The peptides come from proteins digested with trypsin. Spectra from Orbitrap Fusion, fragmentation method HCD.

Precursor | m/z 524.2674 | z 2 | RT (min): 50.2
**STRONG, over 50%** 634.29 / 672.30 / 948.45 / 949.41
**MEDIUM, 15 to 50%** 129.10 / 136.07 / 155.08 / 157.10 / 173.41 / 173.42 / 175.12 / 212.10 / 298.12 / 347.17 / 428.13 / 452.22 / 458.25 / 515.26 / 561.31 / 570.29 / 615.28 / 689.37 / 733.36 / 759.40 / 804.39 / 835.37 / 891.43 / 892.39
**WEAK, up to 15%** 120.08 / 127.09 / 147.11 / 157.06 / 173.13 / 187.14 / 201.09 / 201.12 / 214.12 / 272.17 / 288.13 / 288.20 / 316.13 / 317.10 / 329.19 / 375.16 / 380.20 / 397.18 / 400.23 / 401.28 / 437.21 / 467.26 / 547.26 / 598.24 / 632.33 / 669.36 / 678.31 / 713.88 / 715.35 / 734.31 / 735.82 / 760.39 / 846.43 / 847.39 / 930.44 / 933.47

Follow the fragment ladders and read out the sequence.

Precursor: m/z 524.2674; charge: 2+; neutral mass: 1046.520 Da.

y ions in order from the C-terminus, measured from water plus a proton (19.018):
y1 175.12: +156.10 = R
y2 288.20: +113.08 = L/I
y3 401.28: +113.08 = L/I
y4 561.31: +160.03 = C(+57.02)
y5 689.37: +128.06 = Q
y6 804.39: +115.02 = D
y7 891.43: +87.04 = S
y8 948.45: +57.02 = G
Going from the last y ion to the whole peptide (MH+): 99.08 = V

The sequence assigned to this spectrum is VGSDQC[+57.0215]LLR, and its computed mass is 1046.518 Da. The masses do not tell L from I, so that choice is not read from the ladders.

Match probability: 99%
Peak identities: 129.10 (a2); 157.10 (b2); 175.12 (y1); 288.20 (y2); 401.28 (y3); 437.21 (y7-H2O 2+); 515.26 (precursor-H2O 2+); 561.31 (y4); 689.37 (y5); 804.39 (y6); 891.43 (y7); 930.44 (y8-H2O); 948.45 (y8)